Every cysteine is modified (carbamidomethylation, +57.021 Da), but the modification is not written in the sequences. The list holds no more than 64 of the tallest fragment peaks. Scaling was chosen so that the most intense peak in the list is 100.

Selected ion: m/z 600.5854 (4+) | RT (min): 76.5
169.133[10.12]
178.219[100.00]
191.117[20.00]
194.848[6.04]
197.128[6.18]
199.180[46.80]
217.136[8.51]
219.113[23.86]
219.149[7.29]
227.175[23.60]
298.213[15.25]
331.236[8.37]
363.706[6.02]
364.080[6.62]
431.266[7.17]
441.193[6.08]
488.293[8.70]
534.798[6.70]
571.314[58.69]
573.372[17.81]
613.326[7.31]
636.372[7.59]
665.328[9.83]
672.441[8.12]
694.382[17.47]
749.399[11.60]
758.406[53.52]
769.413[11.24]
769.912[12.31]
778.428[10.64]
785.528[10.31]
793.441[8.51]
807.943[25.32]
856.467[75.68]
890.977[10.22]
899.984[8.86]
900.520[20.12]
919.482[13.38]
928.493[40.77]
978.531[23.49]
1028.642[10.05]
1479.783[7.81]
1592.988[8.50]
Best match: IIAFVGSPVEDNEKDLVK[GG]LAK (0.99)
Monoisotopic mass: 2398.3108 Da
Precursor mass error: +0.7 ppm
Share of listed intensity explained: 64%
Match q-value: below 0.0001
Protein: 26S proteasome non-ATPase regulatory subunit 4 (PSMD4, P55036)
Residues: 109-129
Residues the ladder does not order: F4-V5, E10-D11, N12-E13, K14-D15, L19-K21
Fragment annotation:
y3 331.236
y4 573.372
y5 672.441
y6 785.528
y8 1028.642
y10 2+ 636.372
y12 2+ 758.406
y13 2+ 807.943
y14 2+ 856.467
y14 3+ 571.314
y15 2+ 899.984
y16 2+ 928.493
b2 227.175
b3 298.213
y12-H2O 2+ 749.399
y15-H2O 2+ 890.977
y16-H2O 2+ 919.482
a2 199.180
int. PV-CO 169.133
int. AF-CO 191.117
int. PV 197.128
int. AF 219.113
int. IAFV 431.266

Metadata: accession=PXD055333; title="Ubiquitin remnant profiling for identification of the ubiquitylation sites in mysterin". Sample species: Homo sapiens. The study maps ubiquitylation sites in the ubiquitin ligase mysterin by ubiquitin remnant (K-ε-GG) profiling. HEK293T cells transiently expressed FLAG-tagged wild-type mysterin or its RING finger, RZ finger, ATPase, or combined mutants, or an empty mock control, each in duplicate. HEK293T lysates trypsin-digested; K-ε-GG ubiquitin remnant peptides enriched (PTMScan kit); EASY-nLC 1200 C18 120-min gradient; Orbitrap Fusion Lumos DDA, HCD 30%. Sample details: strain: HEK293T; material: cells; genotype: mysterin wild type overexpression; extract: K-ε-GG ubiquitin remnant peptide enrichment. The peptides result from digestion with trypsin. Mass spectrometer Orbitrap Fusion Lumos, fragmentation HCD.